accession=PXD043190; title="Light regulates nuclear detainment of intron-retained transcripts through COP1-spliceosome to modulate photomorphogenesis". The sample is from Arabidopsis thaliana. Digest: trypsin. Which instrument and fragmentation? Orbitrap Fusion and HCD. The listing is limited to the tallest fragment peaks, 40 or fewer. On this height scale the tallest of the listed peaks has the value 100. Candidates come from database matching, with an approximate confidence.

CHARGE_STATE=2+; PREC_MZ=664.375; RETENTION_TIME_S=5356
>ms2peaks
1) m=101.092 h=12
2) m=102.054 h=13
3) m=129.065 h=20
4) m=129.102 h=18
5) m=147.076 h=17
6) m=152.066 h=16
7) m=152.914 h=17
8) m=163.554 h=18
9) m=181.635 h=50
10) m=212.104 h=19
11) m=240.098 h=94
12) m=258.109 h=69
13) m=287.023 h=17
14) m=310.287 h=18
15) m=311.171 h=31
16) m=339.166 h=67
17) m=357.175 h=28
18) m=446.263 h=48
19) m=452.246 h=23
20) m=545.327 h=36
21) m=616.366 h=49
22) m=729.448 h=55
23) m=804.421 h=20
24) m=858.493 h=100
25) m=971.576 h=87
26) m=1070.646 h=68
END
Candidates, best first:
1. EQVIEIAVGLEK 99%
Intensity explained: 75% | Bond coverage: 7 of 11
Matched peaks: 102.054 [a1+]; 129.102 [y1-H2O+]; 240.098 [b2-H2O+]; 258.109 [b2+]; 339.166 [b3-H2O+]; 357.175 [b3+]; 446.263 [y4+]; 452.246 [b4-H2O+]; 545.327 [y5+]; 616.366 [y6+]; 729.448 [y7+]; 858.493 [y8+]; 971.576 [y9+]; 1070.646 [y10+]